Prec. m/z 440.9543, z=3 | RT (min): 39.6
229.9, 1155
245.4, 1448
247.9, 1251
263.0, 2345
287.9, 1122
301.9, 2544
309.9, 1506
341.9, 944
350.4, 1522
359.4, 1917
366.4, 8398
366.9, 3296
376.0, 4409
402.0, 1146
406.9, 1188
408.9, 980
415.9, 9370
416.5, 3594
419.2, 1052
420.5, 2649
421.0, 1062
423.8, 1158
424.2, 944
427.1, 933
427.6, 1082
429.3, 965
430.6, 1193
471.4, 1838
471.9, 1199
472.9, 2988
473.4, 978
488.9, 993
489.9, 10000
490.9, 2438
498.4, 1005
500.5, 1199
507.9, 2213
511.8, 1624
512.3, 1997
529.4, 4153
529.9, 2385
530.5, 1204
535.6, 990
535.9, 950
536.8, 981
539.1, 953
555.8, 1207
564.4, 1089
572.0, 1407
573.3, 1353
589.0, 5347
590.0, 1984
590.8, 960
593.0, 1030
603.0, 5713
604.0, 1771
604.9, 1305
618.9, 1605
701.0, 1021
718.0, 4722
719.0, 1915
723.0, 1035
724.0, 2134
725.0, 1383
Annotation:
b2 or y6^2+	489.9
y5^2+	415.9
b3	603.0
y1	376.0
b3 isotope	604.0
Leading candidate: (+229.16)-LM(+15.99)LSVRK(+229.16)
Reliability: 45%
Alternative assignments: (+229.16)-FLIERGK(+229.16) (15%)
Observed mass: 1319.841 Da

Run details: organism=Homo sapiens. Sample conditions: material: lens capsule; fraction: 29% acetonitrile elution step. The digestion used trypsin. Acquired on Orbitrap Fusion with CID. Fragments were measured at unit resolution, so match them within 0.5 m/z.